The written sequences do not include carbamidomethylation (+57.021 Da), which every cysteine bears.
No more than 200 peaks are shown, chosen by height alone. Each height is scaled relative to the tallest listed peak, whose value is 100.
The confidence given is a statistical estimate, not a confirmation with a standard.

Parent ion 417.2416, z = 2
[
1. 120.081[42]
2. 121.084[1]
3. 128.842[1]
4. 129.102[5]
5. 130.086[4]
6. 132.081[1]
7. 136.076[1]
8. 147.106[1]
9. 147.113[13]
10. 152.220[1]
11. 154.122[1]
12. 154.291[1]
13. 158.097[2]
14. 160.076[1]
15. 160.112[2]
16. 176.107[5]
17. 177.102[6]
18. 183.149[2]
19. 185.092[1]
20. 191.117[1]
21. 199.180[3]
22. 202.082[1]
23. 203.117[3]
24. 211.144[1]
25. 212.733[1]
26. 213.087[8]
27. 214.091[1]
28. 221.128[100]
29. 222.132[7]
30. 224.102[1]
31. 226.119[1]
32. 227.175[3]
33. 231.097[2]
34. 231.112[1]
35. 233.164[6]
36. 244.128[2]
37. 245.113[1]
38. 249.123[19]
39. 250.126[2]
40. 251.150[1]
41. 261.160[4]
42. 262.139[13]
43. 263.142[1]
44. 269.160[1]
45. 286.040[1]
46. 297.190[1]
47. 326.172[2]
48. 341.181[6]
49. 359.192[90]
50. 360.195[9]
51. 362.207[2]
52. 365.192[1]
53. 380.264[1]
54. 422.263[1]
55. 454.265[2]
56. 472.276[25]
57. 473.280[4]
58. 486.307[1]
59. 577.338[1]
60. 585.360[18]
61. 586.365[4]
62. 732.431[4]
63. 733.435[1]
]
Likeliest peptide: TFILPDK (confident)
Modifications: none | Elemental formula: C40H64N8O11 | Error: -1.0 ppm | Intensity explained: 92% | Bonds covered: 6 of 6 | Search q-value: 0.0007 | Protein: Nuclear pore complex protein Nup85 (LOC113492237, A0A7E5VAW0) | Location: 21-27 | Protein's organism: Trichoplusia ni | Order not shown by the fragments: none
Fragment ions: imm. F = 120.081, imm. F isotope = 121.084, y1-H2O = 129.102, y1-NH3 = 130.086, y1 = 147.113, int LP-CO = 183.149, int PD-CO = 185.092, int IL-CO = 199.180, int LP = 211.144, int PD = 213.087, int PD isotope = 214.091, a2 = 221.128, a2 isotope = 222.132, int IL = 227.175, b2-H2O = 231.112, int FI-CO = 233.164, y2-H2O = 244.128, y2-NH3 = 245.113, b2 = 249.123, b2 isotope = 250.126, int FI = 261.160, y2 = 262.139, y2 isotope = 263.142, int LPD = 326.172, y3-H2O = 341.181, y3 = 359.192, y3 isotope = 360.195, b3 = 362.207, y4-H2O = 454.265, y4 = 472.276, y4 isotope = 473.280, y5 = 585.360, y5 isotope = 586.365, y6 = 732.431, y6 isotope = 733.435

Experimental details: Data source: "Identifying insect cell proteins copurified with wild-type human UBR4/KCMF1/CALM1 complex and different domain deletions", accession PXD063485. Sample organism: Trichoplusia ni. Experimental condition: strain: High Five cells; material: purified recombinant human UBR4/KCMF1/CALM1 complex with copurified insect proteins; extract: HisTrap affinity and size-exclusion purification. The proteins underwent trypsin digestion. Spectra were recorded on Orbitrap Exploris 480 using HCD fragmentation.